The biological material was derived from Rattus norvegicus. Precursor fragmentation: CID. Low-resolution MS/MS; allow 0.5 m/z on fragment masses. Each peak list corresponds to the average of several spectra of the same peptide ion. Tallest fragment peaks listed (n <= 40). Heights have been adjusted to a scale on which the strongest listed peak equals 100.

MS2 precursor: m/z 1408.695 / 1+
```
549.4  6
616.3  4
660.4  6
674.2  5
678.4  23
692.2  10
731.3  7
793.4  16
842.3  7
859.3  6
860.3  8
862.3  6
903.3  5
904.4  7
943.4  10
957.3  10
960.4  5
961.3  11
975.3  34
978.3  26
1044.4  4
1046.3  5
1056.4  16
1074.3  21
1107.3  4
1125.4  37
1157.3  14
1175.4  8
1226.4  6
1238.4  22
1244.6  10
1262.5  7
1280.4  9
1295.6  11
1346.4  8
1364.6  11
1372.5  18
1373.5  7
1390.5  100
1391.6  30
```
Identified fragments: 678.4 y6 | 793.4 y7 | 978.3 y9 | 1125.4 y10 | 1238.4 y11 | 1295.6 y12 | 975.3 b9 | 1074.3 b10 | 1175.4 b11 | 961.3 y9-NH3 | 842.3 b8-H2O | 957.3 b9-H2O | 1056.4 b10-H2O | 1157.3 b11-H2O | 1244.6 b12-H2O | 1390.5 prec-H2O
Leading candidate: IGIFGQDEDVTSK
Confidence in the match: 0.99
Modifications: none | Explained intensity: 65% | Backbone bonds with an ion: 9 of 12 | Protein's organism: Rattus norvegicus